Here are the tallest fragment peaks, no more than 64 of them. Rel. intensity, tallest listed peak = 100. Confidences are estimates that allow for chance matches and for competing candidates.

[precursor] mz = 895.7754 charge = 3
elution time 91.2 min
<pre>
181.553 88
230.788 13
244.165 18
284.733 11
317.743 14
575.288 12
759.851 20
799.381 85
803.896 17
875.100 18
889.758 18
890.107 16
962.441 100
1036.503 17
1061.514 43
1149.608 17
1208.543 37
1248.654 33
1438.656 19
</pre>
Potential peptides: {"LGKDPNTYFIVGTAM[Oxidation]VYPEEAEPK": "high, 90%"}
Modified residues: oxidation on M15 | Elemental formula: C122H185N27O39S | Matched intensity: 68% | Bonds covered: 7 of 23 | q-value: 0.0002 | From protein: DNA damage-binding protein 1 (Ddb1, Q3U1J4) | Position in protein: 821-844 | Taxon: Mus musculus | Neutral mass: 2684.304 Da
Marked peaks: [(244.165, "y2"), (799.381, "y7"), (962.441, "y8"), (1061.514, "y9"), (1208.543, "y10"), (1036.503, "b9"), (1248.654, "b11"), (759.851, "y14-H2O^2"), (803.896, "b15-H2O^2"), (889.758, "prec-H2O^3"), (890.107, "prec-NH3^3")]

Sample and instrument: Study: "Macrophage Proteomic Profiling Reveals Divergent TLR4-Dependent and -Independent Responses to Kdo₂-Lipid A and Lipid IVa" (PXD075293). Derived from Mus musculus. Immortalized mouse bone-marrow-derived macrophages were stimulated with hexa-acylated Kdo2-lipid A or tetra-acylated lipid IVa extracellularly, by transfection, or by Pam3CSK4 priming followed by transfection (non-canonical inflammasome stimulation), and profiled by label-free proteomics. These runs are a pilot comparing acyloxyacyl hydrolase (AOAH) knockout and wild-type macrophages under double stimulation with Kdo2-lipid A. Experimental condition: strain: immortalized bone-marrow-derived macrophages (iBMDM); material: cells; genotype: AOAH knockout; treatment: Pam3CSK4 priming then transfected Kdo2-lipid A (double stimulation); time: 6 h priming then 24 h transfection. The protein sample was treated with trypsin for digestion. Fragmentation: HCD; instrument: LTQ Orbitrap Elite.